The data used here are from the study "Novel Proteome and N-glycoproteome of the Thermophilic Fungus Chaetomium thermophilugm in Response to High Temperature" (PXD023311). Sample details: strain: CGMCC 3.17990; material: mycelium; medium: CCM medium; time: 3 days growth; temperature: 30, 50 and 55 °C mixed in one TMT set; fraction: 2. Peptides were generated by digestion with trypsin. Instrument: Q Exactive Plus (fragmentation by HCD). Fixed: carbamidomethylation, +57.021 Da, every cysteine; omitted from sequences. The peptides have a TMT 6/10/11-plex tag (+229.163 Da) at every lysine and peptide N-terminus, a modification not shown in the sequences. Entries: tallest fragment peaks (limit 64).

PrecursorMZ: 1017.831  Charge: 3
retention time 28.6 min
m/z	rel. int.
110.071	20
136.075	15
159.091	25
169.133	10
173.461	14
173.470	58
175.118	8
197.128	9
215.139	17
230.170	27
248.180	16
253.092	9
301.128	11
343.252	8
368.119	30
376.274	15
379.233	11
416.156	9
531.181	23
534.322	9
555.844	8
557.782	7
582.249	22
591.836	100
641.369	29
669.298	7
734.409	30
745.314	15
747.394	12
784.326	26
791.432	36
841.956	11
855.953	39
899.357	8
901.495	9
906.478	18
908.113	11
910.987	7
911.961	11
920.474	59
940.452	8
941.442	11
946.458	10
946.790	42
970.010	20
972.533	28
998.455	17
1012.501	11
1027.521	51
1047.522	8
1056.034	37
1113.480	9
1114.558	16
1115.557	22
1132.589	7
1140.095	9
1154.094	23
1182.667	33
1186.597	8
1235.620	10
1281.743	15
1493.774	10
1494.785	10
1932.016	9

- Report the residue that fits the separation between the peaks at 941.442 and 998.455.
  For a gap of 57.013, the match is glycine (G), with residue mass 57.021.

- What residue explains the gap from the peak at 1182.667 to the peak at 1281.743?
  The peaks are 99.076 apart, matching valine (V) with residue mass 99.068.

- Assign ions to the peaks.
  215.14 [y2] | 582.25 [y5] | 745.31 [y6] | 941.44 [y8] | 998.46 [y9] | 1113.48 [y10] | 343.25 [b1] | 534.32 [b8 2+] | 1182.67 [b9] | 591.84 [b9 2+] | 1281.74 [b10] | 641.37 [b10 2+] | 734.41 [b11 2+] | 791.43 [b12 2+] | 855.95 [b13 2+] | 920.47 [b14 2+] | 970.01 [b15 2+] | 1027.52 [b16 2+] | 1056.03 [b17 2+] | 1154.09 [b19 2+] | 1235.62 [b20 2+] | 197.13 [y2-H2O] | 784.33 [y14-NH3 2+] | 911.96 [b14-NH3 2+] | 1047.52 [b17-NH3 2+] | 253.09 [int. HD] | 301.13 [int. WN] | 368.12 [int. HDD] | 416.16 [int. YHD] | 531.18 [int. YHDD] | 110.07 [imm. H] | 136.08 [imm. Y] | 159.09 [imm. W] | 230.17 [cleaved tag]

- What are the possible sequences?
  1. IGRPITAEDVWNEEVDGPVYHDDPV (99%)

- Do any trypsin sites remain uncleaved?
  Zero missed sites.

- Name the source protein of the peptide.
  endo-1,4-beta-xylanase (CTHT_0049750, G0SBC5, Chaetomium thermophilum), residues 509 to 533.